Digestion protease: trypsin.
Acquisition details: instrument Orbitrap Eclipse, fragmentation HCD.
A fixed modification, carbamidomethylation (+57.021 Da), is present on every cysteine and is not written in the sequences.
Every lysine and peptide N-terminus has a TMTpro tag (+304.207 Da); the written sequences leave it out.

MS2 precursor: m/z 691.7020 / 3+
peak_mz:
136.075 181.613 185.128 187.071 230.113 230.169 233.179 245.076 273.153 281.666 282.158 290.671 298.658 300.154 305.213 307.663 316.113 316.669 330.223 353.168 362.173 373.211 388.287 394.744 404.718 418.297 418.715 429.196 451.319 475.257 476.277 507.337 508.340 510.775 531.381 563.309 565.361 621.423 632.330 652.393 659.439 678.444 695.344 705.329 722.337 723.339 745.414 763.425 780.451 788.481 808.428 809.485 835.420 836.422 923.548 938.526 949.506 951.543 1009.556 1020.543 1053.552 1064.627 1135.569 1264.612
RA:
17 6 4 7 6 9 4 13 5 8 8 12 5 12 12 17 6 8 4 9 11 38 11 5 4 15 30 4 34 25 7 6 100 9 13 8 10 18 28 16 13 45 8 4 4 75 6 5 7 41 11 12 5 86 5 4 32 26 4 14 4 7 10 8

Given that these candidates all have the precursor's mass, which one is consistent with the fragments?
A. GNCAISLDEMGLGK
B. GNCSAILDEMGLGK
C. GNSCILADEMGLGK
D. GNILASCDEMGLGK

The answer is GNSCILADEMGLGK, option C.

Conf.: confident
Marked peaks:
508.340 → y2
836.422 → b5
723.339 → b4
678.444 → y4
451.319 → y1
949.506 → b6
621.423 → y3
1020.543 → b7
245.076 → internal DE
300.154 → internal LAD
809.485 → y5
305.213 → intact tag
808.428 → a5
1135.569 → b8
563.309 → b3
1264.612 → b9
695.344 → a4
476.277 → b2
187.071 → internal AD
316.113 → internal ADE
429.196 → internal LADE
1053.552 → y7
185.128 → internal LA
705.329 → b4-H2O
938.526 → y6
Further peaks fit a co-eluting peptide: ILQEYITQQSNK, 3+, precursor 691.73. Ions: b2 531.381, y2 565.361, y3 652.393, b3 659.439, y4 780.451, b4 788.481, b5 951.543, y6 1009.556, b6 1064.627